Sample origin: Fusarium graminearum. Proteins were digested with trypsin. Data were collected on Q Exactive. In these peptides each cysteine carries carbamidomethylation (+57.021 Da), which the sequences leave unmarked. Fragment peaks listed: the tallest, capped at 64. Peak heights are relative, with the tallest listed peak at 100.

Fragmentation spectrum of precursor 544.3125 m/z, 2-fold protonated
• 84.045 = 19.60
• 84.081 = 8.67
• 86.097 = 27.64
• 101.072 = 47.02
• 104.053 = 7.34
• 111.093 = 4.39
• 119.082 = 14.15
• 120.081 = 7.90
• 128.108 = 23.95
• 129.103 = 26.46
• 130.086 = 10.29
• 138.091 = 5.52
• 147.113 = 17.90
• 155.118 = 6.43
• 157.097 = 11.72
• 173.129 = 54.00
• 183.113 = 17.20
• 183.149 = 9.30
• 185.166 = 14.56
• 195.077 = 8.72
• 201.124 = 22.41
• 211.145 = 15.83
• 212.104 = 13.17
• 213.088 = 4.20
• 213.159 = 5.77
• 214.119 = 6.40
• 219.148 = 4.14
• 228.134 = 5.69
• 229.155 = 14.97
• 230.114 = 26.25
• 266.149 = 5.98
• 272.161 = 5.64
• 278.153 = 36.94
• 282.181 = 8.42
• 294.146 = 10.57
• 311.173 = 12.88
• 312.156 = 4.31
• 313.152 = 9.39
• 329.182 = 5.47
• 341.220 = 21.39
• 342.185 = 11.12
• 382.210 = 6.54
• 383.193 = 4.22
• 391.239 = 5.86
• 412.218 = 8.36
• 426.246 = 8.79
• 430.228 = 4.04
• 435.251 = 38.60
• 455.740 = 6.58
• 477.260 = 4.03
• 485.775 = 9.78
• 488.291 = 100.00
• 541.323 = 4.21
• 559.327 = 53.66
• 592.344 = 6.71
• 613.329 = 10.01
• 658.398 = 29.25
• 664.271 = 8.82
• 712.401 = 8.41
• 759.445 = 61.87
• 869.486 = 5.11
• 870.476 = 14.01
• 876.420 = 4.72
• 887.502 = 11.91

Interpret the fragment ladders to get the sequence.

The precursor has m/z 544.3125 and charge 2+, which gives a neutral mass of 1086.610 Da.

y series, C-terminal residue first, counted from water plus a proton (19.018):
y1 147.113: +128.095 = K
y2 278.153: +131.040 = M
y3 391.239: +113.086 = L/I
y4 488.291: +97.052 = P
y5 559.327: +71.036 = A
y6 658.398: +99.071 = V
y7 759.445: +101.047 = T
y8 887.502: +128.057 = Q
Gap from the last y ion to MH+: 200.12 = possibly L/I + S, or T + V

b-ion series, N-terminus onward, starting at 1.007 (a proton):
b2 201.124: +200.117 = possibly L/I + S, or T + V
b3 329.182: +128.058 = Q
b4 430.228: +101.046 = T

So far the sequence reads {200.117}QTVAPLMK, with masses in place of the unread parts. Each L may be isoleucine.

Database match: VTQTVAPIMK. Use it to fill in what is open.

200.117: VT, 200.116 by calculation
Total: 1086.611 Da calculated, 1086.610 Da from the precursor.

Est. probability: 0.99
What each peak is: Q-NH3 immonium 84.05; K-NH3 immonium 84.08; L/I immonium 86.10; Q immonium 101.07; M immonium 104.05; y_1-H2O 129.10; y_1-NH3 130.09; y_1 147.11; a_2 173.13; b_2-H2O 183.11; internal PI-CO 183.15; b_2 201.12; internal PI 211.15; internal TQ-H2O 212.10; internal TQ 230.11; internal TVA 272.16; y_2 278.15; internal API 282.18; b_3-H2O 311.17; b_3-NH3 312.16; b_3 329.18; internal PIM 342.19; y_3 391.24; b_4-H2O 412.22; b_4 430.23; y_8-H2O(2+) 435.25; y_9-H2O(2+) 485.78; y_4 488.29; y_5 559.33; y_6 658.40; y_7 759.45; y_8-H2O 869.49; y_8-NH3 870.48; y_8 887.50
Further peaks fit a co-eluting peptide: GVAFVASNPPK/2 at m/z 543.80, with b_2 157.10; b_3 228.13; y_3 341.22; y_6 613.33; y_7 712.40